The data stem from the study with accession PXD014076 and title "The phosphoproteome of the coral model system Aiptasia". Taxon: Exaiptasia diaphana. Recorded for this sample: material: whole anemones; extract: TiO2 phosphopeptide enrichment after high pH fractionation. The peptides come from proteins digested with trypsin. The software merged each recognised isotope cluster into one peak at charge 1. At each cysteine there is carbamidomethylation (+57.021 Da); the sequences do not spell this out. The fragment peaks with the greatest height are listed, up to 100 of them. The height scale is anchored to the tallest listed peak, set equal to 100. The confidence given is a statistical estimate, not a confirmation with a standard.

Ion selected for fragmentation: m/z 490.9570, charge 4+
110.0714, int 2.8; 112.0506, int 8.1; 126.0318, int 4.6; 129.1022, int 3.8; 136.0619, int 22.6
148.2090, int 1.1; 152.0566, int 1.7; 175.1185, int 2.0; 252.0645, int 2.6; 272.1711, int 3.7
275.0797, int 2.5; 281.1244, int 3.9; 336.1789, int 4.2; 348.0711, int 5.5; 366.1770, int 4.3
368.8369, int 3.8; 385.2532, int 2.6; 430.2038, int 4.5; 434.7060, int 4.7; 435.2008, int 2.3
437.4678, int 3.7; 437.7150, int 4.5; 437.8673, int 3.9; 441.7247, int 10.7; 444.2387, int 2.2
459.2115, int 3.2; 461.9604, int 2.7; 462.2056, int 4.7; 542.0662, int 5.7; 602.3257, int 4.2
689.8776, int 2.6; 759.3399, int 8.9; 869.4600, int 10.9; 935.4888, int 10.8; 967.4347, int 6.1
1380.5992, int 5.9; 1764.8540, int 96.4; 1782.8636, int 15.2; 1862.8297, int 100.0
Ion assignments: 175.1185 y1 | 272.1711 y2 | 385.2532 y3 | 967.4347 y8 | 368.8369 y9³⁺ | 430.2038 b4 | 869.4600 y8-H3PO4 | 759.3399 b7-H3PO4 | 110.0714 imm. H
Best match: GSREPS[Phospho]YHGS[Phospho]RDSLPR
Confidence in the match: 40%
Close rivals: GSREPS[Phospho]YHGSRDS[Phospho]LPR [35%]
Precursor neutral mass: 1959.799 Da